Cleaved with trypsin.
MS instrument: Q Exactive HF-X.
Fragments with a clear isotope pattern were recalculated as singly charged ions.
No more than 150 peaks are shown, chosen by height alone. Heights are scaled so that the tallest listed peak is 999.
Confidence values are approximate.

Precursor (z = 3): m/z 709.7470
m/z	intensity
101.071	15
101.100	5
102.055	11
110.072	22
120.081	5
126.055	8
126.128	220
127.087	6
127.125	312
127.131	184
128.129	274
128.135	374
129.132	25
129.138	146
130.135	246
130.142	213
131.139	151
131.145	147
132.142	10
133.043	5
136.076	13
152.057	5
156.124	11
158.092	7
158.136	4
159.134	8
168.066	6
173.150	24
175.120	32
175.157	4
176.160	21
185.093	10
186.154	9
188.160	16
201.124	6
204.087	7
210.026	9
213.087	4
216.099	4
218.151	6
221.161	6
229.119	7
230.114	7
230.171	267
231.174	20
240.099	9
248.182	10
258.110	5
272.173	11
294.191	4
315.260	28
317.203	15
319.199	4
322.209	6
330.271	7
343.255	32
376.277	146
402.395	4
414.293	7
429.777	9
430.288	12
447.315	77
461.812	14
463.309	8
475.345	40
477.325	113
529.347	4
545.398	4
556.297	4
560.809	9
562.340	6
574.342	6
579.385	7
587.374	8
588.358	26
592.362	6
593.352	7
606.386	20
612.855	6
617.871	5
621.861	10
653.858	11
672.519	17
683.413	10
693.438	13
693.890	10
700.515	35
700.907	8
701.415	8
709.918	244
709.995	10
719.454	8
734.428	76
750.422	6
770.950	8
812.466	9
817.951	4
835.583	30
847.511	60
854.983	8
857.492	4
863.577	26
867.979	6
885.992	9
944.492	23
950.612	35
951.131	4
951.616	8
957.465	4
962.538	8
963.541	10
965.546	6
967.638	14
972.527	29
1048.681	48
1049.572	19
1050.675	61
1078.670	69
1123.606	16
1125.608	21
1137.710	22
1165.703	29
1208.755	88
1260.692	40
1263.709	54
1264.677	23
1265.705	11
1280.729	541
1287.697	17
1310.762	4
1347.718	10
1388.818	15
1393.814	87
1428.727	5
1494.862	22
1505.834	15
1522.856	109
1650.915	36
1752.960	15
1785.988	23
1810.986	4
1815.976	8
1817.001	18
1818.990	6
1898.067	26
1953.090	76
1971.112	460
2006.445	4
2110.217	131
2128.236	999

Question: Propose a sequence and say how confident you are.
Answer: [TMT6plex]-LK[TMT6plex]YSQSDLEQTK[TMT6plex], probability 0.99

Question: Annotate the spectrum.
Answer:
101.071 imm(Q)
102.055 imm(E)
126.128 tag reporter
127.125 tag reporter
127.131 tag reporter
128.129 tag reporter
128.135 tag reporter
129.132 tag reporter
129.138 tag reporter
130.135 tag reporter
130.142 tag reporter
131.139 tag reporter
131.145 tag reporter
132.142 tag reporter M+1
136.076 imm(Y)
230.171 intact tag
231.174 intact tag M+1
294.191 y3-H2O 2+
315.260 a1
343.255 b1
376.277 y1
477.325 y2
587.374 y3-H2O
588.358 y3-NH3
672.519 a2
700.515 b2
734.428 y4
835.583 a3
847.511 y5
863.577 b3
867.979 b11-NH3 2+
950.612 b4
951.616 b4 M+1
962.538 y6
1049.572 y7
1050.675 a5
1078.670 b5
1137.710 a6
1165.703 b6
1263.709 b7-NH3
1280.729 b7
1393.814 b8
1494.862 a9
1505.834 b9-NH3
1522.856 b9
1650.915 b10

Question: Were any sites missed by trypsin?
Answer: The sequence shows 1: after K2.

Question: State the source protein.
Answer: Structural maintenance of chromosomes protein 1A (SMC1A, Q14683), residues 712 to 723.

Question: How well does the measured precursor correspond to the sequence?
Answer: With a calculated m/z of 709.7470, the error comes to 0.0 ppm.